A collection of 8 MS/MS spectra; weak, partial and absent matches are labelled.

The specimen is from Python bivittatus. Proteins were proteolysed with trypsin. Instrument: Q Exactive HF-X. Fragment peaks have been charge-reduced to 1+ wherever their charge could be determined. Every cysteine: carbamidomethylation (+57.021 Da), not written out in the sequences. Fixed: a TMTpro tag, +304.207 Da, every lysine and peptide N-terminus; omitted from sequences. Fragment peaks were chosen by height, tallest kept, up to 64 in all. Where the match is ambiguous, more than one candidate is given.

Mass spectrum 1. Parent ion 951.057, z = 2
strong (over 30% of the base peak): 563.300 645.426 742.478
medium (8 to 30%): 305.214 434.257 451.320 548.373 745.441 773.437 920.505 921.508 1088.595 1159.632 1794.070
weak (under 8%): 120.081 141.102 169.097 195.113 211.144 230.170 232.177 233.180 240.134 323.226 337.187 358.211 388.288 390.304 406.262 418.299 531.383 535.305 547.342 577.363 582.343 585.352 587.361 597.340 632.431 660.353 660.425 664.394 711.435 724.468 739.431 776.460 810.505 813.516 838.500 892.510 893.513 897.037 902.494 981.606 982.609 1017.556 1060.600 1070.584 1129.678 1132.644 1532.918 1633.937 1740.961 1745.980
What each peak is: 120.081 -> F immonium, 141.102 -> internal PA-CO, 169.097 -> internal PA, 195.113 -> internal PP, 211.144 -> internal PL, 240.134 -> internal PAA, 305.214 -> tag ion, 337.187 -> internal PAAP, 358.211 -> internal PLF, 406.262 -> a1, 434.257 -> b1, 451.320 -> y1, 535.305 -> a2, 548.373 -> y2, 563.300 -> b2, 597.340 -> internal PLFPAA, 645.426 -> y3, 660.353 -> b3, 724.468 -> y4-H2O, 742.478 -> y4, 745.441 -> a4, 773.437 -> b4, 813.516 -> y5, 892.510 -> a5, 902.494 -> b5-H2O, 920.505 -> b5, 981.606 -> y7, 982.609 -> y7 13C, 1017.556 -> b6, 1060.600 -> a7, 1070.584 -> b7-H2O, 1088.595 -> b7, 1159.632 -> b8
Possible sequences:
  EEPLFPAAPPPK [confident, 99%]
Mods: only the fixed ones; Monoisotopic mass: 1900.0955 Da; Bonds covered: 11 of 11; Species: Python bivittatus; Order taken from the database: none

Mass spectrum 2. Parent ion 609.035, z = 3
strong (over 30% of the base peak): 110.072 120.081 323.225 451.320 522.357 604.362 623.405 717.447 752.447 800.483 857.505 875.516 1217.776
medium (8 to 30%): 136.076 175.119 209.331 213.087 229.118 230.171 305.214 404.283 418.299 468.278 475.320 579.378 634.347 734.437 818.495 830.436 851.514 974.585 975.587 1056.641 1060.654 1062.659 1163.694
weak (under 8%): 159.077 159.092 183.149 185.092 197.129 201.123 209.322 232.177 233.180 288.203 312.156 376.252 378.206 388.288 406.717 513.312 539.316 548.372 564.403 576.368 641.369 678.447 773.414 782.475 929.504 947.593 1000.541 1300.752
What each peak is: 159.077 -> internal TG, 201.123 -> internal VE-CO, 229.118 -> internal VE, 305.214 -> tag ion, 404.283 -> b1, 451.320 -> y1, 475.320 -> b2, 522.357 -> y2, 576.368 -> a3, 604.362 -> b3, 623.405 -> y3, 717.447 -> b4, 734.437 -> y4-H2O, 752.447 -> y4, 800.483 -> b5-H2O, 818.495 -> b5, 851.514 -> y5, 857.505 -> b6-H2O, 875.516 -> b6, 974.585 -> b7, 975.587 -> b7 13C
Possible sequences:
  VAEITGVVETAK [confident, 99%]
Mods: only the fixed ones; Monoisotopic mass: 1824.0854 Da; Bonds covered: 11 of 11; Species: Python bivittatus; Order taken from the database: none

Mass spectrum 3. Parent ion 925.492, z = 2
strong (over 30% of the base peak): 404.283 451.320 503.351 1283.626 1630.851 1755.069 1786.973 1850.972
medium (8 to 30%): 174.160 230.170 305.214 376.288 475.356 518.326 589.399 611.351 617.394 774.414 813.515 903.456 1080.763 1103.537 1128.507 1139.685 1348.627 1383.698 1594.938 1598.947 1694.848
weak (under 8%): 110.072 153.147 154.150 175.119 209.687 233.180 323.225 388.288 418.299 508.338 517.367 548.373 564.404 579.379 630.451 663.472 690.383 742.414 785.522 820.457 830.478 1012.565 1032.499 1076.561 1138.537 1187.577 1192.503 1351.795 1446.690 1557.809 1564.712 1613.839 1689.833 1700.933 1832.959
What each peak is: 305.214 -> tag ion, 376.288 -> a1, 404.283 -> b1, 451.320 -> y1, 475.356 -> a2, 503.351 -> b2, 611.351 -> y2, 774.414 -> y3, 903.456 -> y4, 1012.565 -> b7-CH4SO, 1032.499 -> y5, 1076.561 -> b7, 1103.537 -> y6, 1283.626 -> y8-CH4SO, 1446.690 -> y9
Possible sequences:
  VVPM[Oxidation]AEEYCK [confident, 99%]
Mods: oxidation on M4; Monoisotopic mass: 1848.9611 Da; Bonds covered: 8 of 9; Species: Python bivittatus; Order taken from the database: P3-M4

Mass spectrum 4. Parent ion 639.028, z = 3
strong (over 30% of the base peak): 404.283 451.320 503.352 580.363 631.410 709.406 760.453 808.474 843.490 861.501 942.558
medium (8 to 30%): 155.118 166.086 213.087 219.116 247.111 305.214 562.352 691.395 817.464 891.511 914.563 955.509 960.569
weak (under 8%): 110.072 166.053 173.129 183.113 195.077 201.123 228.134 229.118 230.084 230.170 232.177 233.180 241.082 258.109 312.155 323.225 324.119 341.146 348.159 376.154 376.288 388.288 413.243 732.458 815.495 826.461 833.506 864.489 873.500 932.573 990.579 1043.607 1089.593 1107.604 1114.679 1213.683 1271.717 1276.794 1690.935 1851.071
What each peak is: 173.129 -> internal TV-CO, 183.113 -> internal TV-H2O, 201.123 -> internal TV, 219.116 -> internal VM[Oxidation]-CO, 228.134 -> internal VQ, 229.118 -> internal VE, 247.111 -> internal VM[Oxidation], 258.109 -> internal QE, 305.214 -> tag ion, 348.159 -> internal TVM[Oxidation], 376.154 -> internal M[Oxidation]VE, 376.288 -> a1, 404.283 -> b1, 451.320 -> y1, 503.352 -> b2, 562.352 -> y2-H2O, 580.363 -> y2, 631.410 -> b3, 691.395 -> y3-H2O, 709.406 -> y3, 732.458 -> a4, 760.453 -> b4, 808.474 -> y4, 833.506 -> a5, 843.490 -> b5-H2O, 861.501 -> b5, 891.511 -> y5-CH4SO, 932.573 -> a6, 942.558 -> b6-H2O, 955.509 -> y5, 960.569 -> b6, 990.579 -> y6-CH4SO, 1043.607 -> b7-CH4SO, 1089.593 -> b7-H2O, 1107.604 -> b7, 1271.717 -> b9-CH4SO
Possible sequences:
  VVQETVM[Oxidation]VEEK [confident, 99%]
Mods: oxidation on M7; Monoisotopic mass: 1914.0629 Da; Bonds covered: 10 of 10; Species: Python bivittatus; Order taken from the database: none

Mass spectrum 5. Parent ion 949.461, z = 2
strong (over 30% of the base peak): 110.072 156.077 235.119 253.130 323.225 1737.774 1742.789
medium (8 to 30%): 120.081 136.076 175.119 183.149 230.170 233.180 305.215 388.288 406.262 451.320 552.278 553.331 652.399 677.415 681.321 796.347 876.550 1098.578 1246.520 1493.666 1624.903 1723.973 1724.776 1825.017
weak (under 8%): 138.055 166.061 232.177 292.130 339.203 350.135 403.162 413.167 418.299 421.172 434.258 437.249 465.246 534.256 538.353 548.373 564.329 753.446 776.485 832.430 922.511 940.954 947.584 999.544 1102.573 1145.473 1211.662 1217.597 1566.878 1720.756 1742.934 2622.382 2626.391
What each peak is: 120.081 -> F immonium, 175.119 -> y1, 305.215 -> tag ion, 406.262 -> b1, 552.278 -> y4, 553.331 -> b2, 652.399 -> b3, 681.321 -> y5, 753.446 -> b4, 796.347 -> y6, 940.954 -> precursor-NH3++, 1102.573 -> b7, 1145.473 -> y9, 1217.597 -> b8, 1246.520 -> y10
Possible sequences:
  TFVTFSDDETFER [confident, 99%]
Mods: only the fixed ones; Monoisotopic mass: 1896.9066 Da; Bonds covered: 8 of 12; Species: Python bivittatus; Order taken from the database: F5-D7, T10-E12

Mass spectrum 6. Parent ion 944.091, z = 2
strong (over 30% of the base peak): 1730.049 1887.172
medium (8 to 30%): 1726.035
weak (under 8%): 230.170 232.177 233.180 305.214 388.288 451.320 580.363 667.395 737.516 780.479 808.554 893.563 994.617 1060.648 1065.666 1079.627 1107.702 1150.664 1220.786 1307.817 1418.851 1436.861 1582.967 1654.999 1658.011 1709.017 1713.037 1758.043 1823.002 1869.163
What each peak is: 305.214 -> tag ion, 451.320 -> y1, 580.363 -> y2, 667.395 -> y3, 737.516 -> b1, 780.479 -> y4, 808.554 -> b2, 893.563 -> y5, 994.617 -> b4, 1079.627 -> y7, 1107.702 -> b5, 1150.664 -> y8, 1220.786 -> b6, 1307.817 -> b7, 1418.851 -> b8-H2O, 1436.861 -> b8, 1887.172 -> precursor
Possible sequences:
  KAGELISEK [likely, 70%]
  KAGEILSEK [unlikely, 30%]
The I/L forms fit the peaks equally well.

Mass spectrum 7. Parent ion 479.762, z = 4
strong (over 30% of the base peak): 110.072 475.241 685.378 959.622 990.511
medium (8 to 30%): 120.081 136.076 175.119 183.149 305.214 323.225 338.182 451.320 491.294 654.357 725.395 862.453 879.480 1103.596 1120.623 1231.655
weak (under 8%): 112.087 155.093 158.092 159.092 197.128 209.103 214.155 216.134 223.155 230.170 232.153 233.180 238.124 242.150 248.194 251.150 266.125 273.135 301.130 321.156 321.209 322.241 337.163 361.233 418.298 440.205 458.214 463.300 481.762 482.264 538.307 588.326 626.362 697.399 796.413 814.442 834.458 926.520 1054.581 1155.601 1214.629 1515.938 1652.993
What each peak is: 110.072 -> H immonium, 112.087 -> R-NH3 immonium, 136.076 -> Y immonium, 158.092 -> y1-NH3, 159.092 -> W immonium, 175.119 -> y1, 209.103 -> internal AH, 214.155 -> internal QL-CO, 223.155 -> internal IH-CO, 238.124 -> y3++, 242.150 -> internal QL, 251.150 -> internal IH, 266.125 -> internal HQ, 273.135 -> internal HY-CO, 301.130 -> internal HY, 305.214 -> tag ion, 321.156 -> y2-NH3, 337.163 -> internal AHQ, 338.182 -> y2, 458.214 -> y3-NH3, 463.300 -> a1, 475.241 -> y3, 491.294 -> b1, 588.326 -> y4, 626.362 -> a2, 654.357 -> b2, 685.378 -> y5, 697.399 -> a3, 725.395 -> b3, 796.413 -> y6-NH3, 834.458 -> a4, 862.453 -> b4, 926.520 -> y7, 990.511 -> b5, 1054.581 -> y8, 1103.596 -> b6, 1214.629 -> b7-NH3, 1231.655 -> b7
Possible sequences:
  WYAHQLQPIHYR [confident, 99%]
Mods: only the fixed ones; Monoisotopic mass: 1915.0178 Da; Bonds covered: 11 of 11; Species: Python bivittatus; Order taken from the database: none

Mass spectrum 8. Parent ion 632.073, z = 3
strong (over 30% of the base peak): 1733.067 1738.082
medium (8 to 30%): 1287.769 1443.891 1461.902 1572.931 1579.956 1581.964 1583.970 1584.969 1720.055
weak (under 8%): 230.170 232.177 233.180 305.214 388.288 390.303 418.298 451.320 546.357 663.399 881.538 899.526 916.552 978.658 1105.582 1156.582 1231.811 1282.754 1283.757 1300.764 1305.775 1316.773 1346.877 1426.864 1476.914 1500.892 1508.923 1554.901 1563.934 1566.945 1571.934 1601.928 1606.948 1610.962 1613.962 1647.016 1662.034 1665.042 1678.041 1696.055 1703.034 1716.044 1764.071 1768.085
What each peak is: 305.214 -> tag ion, 390.303 -> a1, 418.298 -> b1, 451.320 -> y1, 546.357 -> b2, 899.526 -> y5-NH3, 916.552 -> y5, 978.658 -> b3, 1426.864 -> b7-NH3, 1443.891 -> b7, 1476.914 -> y7
Possible sequences:
  IQKISQHK [probable, 85%]
Mods: only the fixed ones; Monoisotopic mass: 1893.1982 Da; Bonds covered: 4 of 7; Species: Python bivittatus; Order taken from the database: I4-H7